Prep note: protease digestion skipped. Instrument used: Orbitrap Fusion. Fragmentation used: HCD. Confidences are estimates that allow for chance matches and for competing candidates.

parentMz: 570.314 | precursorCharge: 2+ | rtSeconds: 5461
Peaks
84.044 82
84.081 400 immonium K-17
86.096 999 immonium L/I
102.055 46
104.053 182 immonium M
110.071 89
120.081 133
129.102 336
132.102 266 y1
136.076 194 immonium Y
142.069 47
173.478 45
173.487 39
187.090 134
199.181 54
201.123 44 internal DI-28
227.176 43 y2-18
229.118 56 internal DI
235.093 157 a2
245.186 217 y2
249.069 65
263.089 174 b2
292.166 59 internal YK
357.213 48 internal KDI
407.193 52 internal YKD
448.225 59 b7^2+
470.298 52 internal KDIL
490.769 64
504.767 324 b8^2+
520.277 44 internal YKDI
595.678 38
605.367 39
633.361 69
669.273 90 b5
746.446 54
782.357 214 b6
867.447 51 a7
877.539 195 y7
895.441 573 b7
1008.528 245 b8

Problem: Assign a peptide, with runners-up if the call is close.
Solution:
1) MMYKDILLL, 99%

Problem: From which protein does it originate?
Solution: Hepatocyte nuclear factor 4-gamma (HNF4G, Q14541), residues 189 to 197.